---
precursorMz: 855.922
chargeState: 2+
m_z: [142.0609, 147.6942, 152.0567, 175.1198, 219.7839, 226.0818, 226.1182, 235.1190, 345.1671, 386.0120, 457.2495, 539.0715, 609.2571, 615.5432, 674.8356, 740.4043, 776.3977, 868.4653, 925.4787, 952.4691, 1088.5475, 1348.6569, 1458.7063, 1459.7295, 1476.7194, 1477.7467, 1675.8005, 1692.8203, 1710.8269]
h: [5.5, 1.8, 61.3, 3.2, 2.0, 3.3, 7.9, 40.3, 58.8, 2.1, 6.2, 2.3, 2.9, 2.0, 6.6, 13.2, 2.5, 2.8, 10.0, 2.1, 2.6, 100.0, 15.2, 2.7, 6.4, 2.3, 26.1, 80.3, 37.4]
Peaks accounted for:
175.1198 y1
226.1182 internal PQ
235.1190 b2
345.1671 b3-H2O
457.2495 y4
674.8356 y13 2+
740.4043 y7
868.4653 y9
925.4787 y10
1088.5475 y11
1348.6569 y13
1458.7063 y14-H2O
1476.7194 y14
1710.8269 precursor
Sequences that fit:
  HPQPYYGGAPSVPANR (almost certain, 99%)
Mods: none
Calculated mass: 1709.8274 Da
Explained intensity: 61%
Backbone bonds with an ion: 8 of 15
From protein: PERMeable eggshell (perm-4, O44144)
Residues: 91-106
Neutral mass: 1709.829 Da

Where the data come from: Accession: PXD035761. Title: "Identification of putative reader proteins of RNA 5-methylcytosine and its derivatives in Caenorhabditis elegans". The biological source of the sample is Caenorhabditis elegans. The sample: material: whole worm lysate, RNA bait pulldown; time: gravid adult; medium: NGM plates with E. coli HB101. Proteins were proteolysed with trypsin. The mass spectrometer was Q Exactive. The peak lists were processed by MaxQuant, which moves fragments of known charge to their 1+ m/z.